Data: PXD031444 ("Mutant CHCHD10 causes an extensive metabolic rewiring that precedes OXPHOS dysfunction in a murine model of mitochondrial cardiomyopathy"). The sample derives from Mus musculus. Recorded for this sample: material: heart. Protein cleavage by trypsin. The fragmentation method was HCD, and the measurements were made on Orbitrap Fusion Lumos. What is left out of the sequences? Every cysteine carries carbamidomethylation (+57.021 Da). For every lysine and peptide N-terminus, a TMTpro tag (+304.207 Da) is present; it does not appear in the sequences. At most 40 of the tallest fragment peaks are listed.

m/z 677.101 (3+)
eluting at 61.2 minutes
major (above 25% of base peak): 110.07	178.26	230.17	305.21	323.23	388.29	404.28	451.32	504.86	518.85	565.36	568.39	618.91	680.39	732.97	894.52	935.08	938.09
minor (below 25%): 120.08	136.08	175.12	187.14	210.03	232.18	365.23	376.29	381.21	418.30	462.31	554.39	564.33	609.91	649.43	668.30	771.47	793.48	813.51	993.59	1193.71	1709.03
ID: VKSLVTLDGGK
Probability: 99%
PTMs: only the fixed ones | Formula: C73[13C]21H164N16[15N]6O25 | Share of listed intensity explained: 50% | Cleavages seen: 9 of 10 | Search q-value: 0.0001 | Organism: Mus musculus | Order not shown by the fragments: none
Fragment ions: 305.21: intact tag, 376.29: a(1), 404.28: b(1), 451.32: y(1), 462.31: b(3)^2, 518.85: b(4)^2, 565.36: y(3), 568.39: b(5)^2, 609.91: b(6)-H2O^2, 618.91: b(6)^2, 680.39: y(4), 732.97: b(8)^2, 793.48: y(5), 813.51: y(10)^2, 894.52: y(6), 993.59: y(7), 1193.71: y(9)